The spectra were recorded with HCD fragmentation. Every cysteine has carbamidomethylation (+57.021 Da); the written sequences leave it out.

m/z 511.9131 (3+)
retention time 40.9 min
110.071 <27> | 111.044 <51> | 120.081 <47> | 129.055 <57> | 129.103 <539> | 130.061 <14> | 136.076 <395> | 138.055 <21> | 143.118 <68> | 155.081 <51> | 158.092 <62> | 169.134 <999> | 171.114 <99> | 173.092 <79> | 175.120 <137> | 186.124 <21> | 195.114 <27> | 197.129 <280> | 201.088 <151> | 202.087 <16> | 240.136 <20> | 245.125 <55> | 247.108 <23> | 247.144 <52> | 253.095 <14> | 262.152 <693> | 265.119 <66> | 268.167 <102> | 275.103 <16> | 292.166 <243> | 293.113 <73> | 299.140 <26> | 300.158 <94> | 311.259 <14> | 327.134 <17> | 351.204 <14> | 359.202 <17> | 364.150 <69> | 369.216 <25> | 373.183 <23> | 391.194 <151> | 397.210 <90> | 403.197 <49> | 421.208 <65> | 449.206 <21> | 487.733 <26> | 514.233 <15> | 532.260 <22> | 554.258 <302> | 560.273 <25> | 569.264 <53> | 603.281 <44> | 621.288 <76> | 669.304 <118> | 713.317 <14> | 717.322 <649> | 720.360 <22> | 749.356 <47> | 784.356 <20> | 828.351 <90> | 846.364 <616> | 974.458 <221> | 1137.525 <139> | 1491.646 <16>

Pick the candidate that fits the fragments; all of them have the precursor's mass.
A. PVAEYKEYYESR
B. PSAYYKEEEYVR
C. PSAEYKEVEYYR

A: PVAEYKEYYESR. b and y ions matched to peaks: 15 for A, 1 for B and 2 for C.

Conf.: confident, 99%
Labelled peaks: y1+ (175.120), y2+ (262.152), y3+ (391.194), y4+ (554.258), y5+ (717.322), y6+ (846.364), y7+ (974.458), y7++ (487.733), y8+ (1137.525), y8++ (569.264), y10++ (669.304), b2+ (197.129), b3+ (268.167), b4+ (397.210), b5+ (560.273), y1-NH3+ (158.092), y2-NH3+ (245.125), y3-H2O+ (373.183), y6-H2O+ (828.351), a2+ (169.134), a4+ (369.216), int. VA-CO (143.118), int. VA (171.114), int. AE-CO (173.092), int. AE (201.088), int. EY-CO (265.119), int. EY-H2O (275.103), int. YK (292.166), int. EY (293.113), int. YY-CO (299.140), int. VAE (300.158), int. YY (327.134), int. AEY (364.150), int. EYK-H2O (403.197), int. EYK (421.208), immonium Y (136.076)